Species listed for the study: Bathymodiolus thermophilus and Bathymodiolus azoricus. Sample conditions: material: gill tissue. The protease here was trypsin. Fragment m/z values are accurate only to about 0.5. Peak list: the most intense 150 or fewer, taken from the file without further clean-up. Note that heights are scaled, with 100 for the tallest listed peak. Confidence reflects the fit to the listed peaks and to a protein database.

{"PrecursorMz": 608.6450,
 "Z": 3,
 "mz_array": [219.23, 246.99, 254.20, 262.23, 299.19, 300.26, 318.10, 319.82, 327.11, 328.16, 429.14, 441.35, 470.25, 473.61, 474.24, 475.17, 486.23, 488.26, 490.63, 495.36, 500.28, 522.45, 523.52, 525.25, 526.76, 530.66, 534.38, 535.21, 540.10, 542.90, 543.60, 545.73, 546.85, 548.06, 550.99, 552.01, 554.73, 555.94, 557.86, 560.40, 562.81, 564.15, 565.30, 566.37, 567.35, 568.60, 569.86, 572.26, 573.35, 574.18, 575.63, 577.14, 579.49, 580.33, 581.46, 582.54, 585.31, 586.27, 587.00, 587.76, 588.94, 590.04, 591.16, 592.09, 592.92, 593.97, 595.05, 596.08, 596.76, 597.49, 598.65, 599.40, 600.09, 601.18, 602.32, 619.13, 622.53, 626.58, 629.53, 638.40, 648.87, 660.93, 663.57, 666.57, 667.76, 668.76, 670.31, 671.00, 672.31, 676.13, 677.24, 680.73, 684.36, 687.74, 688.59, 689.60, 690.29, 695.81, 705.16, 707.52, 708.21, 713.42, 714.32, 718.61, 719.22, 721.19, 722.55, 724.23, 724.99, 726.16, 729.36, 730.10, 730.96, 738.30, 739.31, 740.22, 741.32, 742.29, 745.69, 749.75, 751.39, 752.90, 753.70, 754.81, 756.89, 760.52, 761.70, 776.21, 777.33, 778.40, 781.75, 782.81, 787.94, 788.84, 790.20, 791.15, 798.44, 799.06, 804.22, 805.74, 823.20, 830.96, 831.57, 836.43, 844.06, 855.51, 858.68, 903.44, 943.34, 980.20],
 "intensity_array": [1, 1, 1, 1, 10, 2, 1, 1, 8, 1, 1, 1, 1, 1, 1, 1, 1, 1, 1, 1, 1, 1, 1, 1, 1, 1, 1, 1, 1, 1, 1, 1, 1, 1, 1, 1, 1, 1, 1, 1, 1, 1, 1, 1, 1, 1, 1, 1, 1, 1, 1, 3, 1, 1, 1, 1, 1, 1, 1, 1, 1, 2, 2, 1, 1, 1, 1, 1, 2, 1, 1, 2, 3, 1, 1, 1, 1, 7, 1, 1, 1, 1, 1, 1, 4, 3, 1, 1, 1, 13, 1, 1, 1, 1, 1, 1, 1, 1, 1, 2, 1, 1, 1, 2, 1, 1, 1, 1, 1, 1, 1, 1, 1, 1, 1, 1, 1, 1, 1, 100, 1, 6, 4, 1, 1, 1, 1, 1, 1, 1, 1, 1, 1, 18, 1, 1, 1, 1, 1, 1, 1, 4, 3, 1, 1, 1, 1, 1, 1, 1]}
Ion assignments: 577.14 (y11^2), 626.58 (y12^2), 676.13 (y13^2), 749.75 (y14^2), 327.11 (b2), 299.19 (a2)
Proposed peptide: YYFVVTAVKDAFESGK (99%)
Modifications: none; Error: -0.5 ppm; Matched intensity: 51%; Backbone bonds with an ion: 4 of 15; Residues whose order the peaks leave open: T6-K16